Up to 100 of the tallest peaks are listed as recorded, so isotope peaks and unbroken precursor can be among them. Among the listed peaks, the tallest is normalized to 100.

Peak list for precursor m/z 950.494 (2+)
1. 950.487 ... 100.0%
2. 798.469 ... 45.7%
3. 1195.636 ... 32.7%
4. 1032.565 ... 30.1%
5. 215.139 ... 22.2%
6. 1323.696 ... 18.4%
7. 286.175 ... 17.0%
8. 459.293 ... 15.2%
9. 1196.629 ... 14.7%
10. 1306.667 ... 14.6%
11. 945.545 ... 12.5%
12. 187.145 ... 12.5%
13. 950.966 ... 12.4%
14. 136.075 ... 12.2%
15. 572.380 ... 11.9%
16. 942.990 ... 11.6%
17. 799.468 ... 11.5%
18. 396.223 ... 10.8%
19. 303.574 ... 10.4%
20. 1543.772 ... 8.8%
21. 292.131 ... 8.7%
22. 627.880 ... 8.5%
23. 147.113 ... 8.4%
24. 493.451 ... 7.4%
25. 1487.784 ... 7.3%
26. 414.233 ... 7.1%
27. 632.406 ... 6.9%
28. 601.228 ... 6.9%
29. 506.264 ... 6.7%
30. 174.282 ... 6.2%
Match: TLAAGYQYSFPELGAALK (99%)
PTMs: none
Theoretical neutral mass: 1898.9778 Da
Explained intensity: 63%
Neutral mass: 1898.973 Da
Residues the ladder does not order: T1-L2, P11-E12, G14-L17
Assigned peaks:
798.469: y8
1195.636: y11
1032.565: y10
215.139: b2
1323.696: y12
286.175: b3
459.293: y5
1196.629: y11 isotope
1306.667: y12-NH3
945.545: y9
187.145: a2
136.075: imm(Y)
572.380: y6
799.468: y8 isotope
396.223: b5-H2O
1543.772: y14
292.131: internal YQ
147.113: y1
414.233: b5

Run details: Sample species: Bos taurus. Recorded for this sample: strain: German Holstein; material: kidney cortex and medulla; medium: total mixed ration, 15% crude protein. Digestion of the proteins employed trypsin. Spectra were acquired on Q Exactive HF.